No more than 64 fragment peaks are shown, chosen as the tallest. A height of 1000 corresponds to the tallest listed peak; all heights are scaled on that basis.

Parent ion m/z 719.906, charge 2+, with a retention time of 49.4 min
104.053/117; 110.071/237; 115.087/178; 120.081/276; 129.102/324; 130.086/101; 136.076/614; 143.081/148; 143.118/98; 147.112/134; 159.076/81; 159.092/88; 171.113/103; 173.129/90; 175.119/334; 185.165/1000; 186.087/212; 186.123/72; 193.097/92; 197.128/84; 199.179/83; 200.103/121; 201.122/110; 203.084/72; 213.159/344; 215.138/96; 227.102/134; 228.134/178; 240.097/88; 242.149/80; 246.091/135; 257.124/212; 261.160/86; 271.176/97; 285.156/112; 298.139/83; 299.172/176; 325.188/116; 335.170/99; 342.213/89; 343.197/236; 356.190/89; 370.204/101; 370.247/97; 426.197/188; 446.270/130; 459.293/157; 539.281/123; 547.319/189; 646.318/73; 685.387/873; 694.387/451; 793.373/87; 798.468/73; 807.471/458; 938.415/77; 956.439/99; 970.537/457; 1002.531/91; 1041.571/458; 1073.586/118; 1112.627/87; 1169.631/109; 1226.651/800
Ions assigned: 185.17 a2+; 1226.65 y12+; 136.08 immonium Y; 807.47 y7+; 1041.57 y9+; 970.54 y8+; 694.39 y6+; 213.16 b2+; 175.12 y1+; 120.08 immonium F; 186.09 internal GGA; 257.12 internal GGAA; 547.32 y5+; 228.13 internal LGG; 115.09 internal AA-CO; 299.17 internal LGGA; 143.08 internal AA; 446.27 y4+; 200.10 internal GAA; 1169.63 y11+; 171.11 internal LG; 143.12 internal LG-CO; 215.14 internal LT; 261.16 internal LF; 197.13 internal LT-H2O; 159.08 internal TG
Peptide: VLGGAAYLFTGLTR
Estimated probability: 99%
Monoisotopic mass: 1437.7980 Da; Share of listed intensity explained: 59%; Backbone bonds with an ion: 9 of 13; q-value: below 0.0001

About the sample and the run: Digestion protease: trypsin. The experiment used Q Exactive as its mass spectrometer.